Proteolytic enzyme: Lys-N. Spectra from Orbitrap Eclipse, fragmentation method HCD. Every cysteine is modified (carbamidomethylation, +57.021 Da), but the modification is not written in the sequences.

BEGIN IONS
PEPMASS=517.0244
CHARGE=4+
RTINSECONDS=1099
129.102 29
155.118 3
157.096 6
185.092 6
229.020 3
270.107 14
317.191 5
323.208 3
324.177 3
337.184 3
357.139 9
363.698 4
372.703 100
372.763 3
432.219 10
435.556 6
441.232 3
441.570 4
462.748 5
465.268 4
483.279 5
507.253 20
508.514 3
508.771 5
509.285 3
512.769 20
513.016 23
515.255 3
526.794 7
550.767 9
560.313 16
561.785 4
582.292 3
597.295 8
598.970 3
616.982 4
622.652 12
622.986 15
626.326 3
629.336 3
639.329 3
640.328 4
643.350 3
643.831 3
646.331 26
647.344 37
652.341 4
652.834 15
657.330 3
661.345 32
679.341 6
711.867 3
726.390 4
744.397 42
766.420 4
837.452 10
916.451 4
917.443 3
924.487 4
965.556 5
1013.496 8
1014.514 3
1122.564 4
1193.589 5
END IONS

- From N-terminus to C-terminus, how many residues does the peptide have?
  The peptide is 20 residues long.

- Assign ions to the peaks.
  185.092 = b_4-NH3(2+) | 270.107 = internal PGD | 317.191 = y_3 | 323.208 = internal PPK | 324.177 = y_6(2+) | 357.139 = internal SPGD | 363.698 = y_7-H2O(2+) | 372.703 = y_7(2+) | 432.219 = y_4 | 441.232 = b_13(3+) | 441.570 = b_13(3+) isotope | 483.279 = b_9(2+) | 507.253 = y_10(2+) | 512.769 = parent-NH3(4+) | 513.016 = parent-NH3(4+) isotope | 526.794 = b_10(2+) | 550.767 = y_11(2+) | 560.313 = y_5 | 598.970 = y_17(3+) | 622.652 = y_18(3+) | 622.986 = y_18(3+) isotope | 626.326 = b_6-NH3 | 629.336 = y_6-H2O | 643.350 = b_6 | 646.331 = y_19(3+) | 647.344 = y_6 | 652.341 = b_13-H2O(2+) | 652.834 = b_13-NH3(2+) | 661.345 = b_13(2+) | 711.867 = y_14(2+) | 726.390 = y_7-H2O | 744.397 = y_7 | 837.452 = b_8 | 916.451 = y_9 | 965.556 = b_9 | 1013.496 = y_10

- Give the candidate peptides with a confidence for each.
  KAAN[+0.9840]RTPPKSPGDPSKDRAA, probability 90%

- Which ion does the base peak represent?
  The signal at m/z 372.703 corresponds to y_7(2+), namely the last 7 residues (PSKDRAA), charge 2+.